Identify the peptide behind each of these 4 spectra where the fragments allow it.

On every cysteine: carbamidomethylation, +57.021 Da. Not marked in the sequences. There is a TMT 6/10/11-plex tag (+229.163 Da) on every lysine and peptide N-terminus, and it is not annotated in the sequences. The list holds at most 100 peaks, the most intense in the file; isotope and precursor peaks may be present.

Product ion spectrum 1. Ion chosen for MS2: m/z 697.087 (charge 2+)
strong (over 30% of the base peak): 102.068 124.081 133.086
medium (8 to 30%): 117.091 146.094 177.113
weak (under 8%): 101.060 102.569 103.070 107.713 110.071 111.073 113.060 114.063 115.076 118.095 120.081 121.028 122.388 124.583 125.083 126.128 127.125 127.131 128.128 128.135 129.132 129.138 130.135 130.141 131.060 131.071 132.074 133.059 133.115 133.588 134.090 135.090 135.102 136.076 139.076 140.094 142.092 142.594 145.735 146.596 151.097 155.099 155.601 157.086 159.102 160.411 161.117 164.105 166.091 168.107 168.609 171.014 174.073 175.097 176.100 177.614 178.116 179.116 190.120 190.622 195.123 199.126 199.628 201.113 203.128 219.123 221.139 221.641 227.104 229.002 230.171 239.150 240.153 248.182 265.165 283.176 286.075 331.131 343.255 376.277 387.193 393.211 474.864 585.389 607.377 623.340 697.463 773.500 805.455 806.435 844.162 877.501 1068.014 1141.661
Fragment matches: none
Candidate sequences: unidentified
Neutral mass: 1392.159 Da

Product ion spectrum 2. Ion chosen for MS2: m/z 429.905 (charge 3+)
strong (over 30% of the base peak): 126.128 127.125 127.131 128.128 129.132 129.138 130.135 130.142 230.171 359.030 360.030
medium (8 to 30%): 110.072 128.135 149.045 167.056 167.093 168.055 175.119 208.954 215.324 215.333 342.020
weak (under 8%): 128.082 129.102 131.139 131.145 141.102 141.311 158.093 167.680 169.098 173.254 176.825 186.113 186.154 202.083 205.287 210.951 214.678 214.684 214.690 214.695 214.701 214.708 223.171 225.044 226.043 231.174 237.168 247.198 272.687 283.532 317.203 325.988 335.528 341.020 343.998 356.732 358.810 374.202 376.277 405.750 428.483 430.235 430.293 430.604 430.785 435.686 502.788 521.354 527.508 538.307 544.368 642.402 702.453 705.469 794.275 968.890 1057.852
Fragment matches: none
Candidate sequences: no peptide assigned
Neutral mass: 1286.693 Da

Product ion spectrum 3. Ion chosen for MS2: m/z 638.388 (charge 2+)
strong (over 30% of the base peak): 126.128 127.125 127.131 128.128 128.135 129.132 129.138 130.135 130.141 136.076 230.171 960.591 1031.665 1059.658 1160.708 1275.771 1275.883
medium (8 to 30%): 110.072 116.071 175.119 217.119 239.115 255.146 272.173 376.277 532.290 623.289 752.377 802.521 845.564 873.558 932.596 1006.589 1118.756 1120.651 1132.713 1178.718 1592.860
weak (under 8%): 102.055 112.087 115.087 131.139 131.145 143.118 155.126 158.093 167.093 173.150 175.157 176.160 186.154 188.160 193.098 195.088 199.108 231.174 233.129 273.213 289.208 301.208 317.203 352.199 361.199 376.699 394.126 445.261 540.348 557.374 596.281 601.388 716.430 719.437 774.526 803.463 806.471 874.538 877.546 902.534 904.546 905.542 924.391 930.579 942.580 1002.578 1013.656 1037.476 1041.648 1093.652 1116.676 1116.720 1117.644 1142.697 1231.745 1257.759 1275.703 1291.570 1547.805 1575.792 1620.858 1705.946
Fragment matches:
116.071 y1 +P
217.119 y2 +T
317.203 b1 +S
445.261 b2 +Q
802.521 b3 +K
873.558 b4 +A
960.591 b5 +S
1059.658 b6 +V
1160.708 b7 +T
199.108 y2-H2O
942.580 b5-H2O
1041.648 b6-H2O
1142.697 b7-H2O
289.208 a1
774.526 a3
845.564 a4
932.596 a5
1031.665 a6
1132.713 a7
1275.771 precursor
230.171 whole tag
126.128 reporter ion
127.125 reporter ion
127.131 reporter ion
128.128 reporter ion
128.135 reporter ion
129.132 reporter ion
129.138 reporter ion
130.135 reporter ion
130.141 reporter ion
131.139 reporter ion
131.145 reporter ion
231.174 whole tag M+1
Candidate sequences:
1. SQKASVTP [0.95]
Intensity explained: 71%
Neutral mass: 1274.761 Da

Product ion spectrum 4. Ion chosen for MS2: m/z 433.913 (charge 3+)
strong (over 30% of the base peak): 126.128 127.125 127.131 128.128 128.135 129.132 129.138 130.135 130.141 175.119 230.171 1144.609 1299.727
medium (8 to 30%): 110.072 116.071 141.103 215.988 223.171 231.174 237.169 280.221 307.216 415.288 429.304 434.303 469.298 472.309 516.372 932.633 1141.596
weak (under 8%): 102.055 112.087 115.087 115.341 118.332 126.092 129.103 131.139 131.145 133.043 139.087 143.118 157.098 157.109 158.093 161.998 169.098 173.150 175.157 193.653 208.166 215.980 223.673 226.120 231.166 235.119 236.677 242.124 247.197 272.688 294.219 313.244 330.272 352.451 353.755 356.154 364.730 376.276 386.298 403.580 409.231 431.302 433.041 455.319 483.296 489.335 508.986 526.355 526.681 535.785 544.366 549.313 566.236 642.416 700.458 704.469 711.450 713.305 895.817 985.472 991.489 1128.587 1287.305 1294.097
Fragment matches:
175.119 y1 +R
566.236 y5
713.305 y6 +F
294.219 b1(2+) +K
483.296 b5(2+)
157.109 y1-H2O
158.093 y1-NH3
1299.727 precursor
112.087 imm. R-NH3
133.043 imm. C(cam)
230.171 whole tag
126.128 reporter ion
127.125 reporter ion
127.131 reporter ion
128.128 reporter ion
128.135 reporter ion
129.132 reporter ion
129.138 reporter ion
130.135 reporter ion
130.141 reporter ion
131.139 reporter ion
131.145 reporter ion
231.174 whole tag M+1
Candidate sequences:
1. KFSGSCR [0.60]
Neutral mass: 1298.717 Da

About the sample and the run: The sample analysed here came from Homo sapiens. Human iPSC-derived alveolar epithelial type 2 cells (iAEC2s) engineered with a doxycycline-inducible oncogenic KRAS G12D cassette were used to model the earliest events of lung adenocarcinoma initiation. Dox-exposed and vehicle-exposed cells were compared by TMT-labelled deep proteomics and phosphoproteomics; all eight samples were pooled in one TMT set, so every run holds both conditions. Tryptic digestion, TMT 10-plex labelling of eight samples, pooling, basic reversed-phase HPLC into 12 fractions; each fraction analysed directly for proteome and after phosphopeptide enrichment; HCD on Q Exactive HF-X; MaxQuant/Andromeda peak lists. enzyme=trypsin. Recorded on Q Exactive HF-X. Processing: isotope clusters collapsed and converted to charge 1; other peaks left as measured.